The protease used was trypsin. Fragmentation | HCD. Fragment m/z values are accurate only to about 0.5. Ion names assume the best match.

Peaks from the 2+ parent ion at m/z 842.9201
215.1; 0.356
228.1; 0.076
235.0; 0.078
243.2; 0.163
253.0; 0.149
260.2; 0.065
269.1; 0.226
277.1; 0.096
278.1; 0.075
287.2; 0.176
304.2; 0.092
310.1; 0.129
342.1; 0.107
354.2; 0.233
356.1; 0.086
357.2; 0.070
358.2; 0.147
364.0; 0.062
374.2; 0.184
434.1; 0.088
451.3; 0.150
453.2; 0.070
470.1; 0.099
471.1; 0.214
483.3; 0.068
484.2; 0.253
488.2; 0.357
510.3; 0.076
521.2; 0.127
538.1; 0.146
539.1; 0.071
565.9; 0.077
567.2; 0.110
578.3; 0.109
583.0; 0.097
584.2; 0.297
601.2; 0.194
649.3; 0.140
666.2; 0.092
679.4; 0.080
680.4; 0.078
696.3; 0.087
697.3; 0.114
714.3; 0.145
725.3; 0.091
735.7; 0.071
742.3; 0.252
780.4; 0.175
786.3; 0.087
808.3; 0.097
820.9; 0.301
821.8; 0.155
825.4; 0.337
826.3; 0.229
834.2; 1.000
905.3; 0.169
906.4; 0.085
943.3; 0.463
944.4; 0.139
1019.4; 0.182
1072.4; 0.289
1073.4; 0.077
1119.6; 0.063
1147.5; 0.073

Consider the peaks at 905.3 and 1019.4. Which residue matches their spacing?
The gap is 114.1, which matches asparagine (N), residue mass 114.0.

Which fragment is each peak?
y2: 304.2
y3: 451.3
y4: 538.1
y5: 666.2
y6: 780.4
y7: 943.3
y8: 1072.4
y9++: 601.2
y10++: 679.4
y11++: 735.7
y12++: 786.3
b2: 215.1
b4: 484.2
b6: 742.3
b7: 905.3
b7++: 453.2
b8: 1019.4
b8++: 510.3
b9: 1147.5
y3-NH3: 434.1
y4-NH3: 521.2
b3-H2O: 310.1
b6-NH3: 725.3
a6: 714.3
a9: 1119.6
precursor-H2O++: 834.2
b7 isotope: 906.4
y7 isotope: 944.4
y8 isotope: 1073.4

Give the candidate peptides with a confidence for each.
  ITLREEYNQSFER (0.99)

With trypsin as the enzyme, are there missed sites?
1; cleavage was missed after R4.

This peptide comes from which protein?
Putative peptide biosynthesis protein YydG (yydG, Q45595), residues 232 to 244.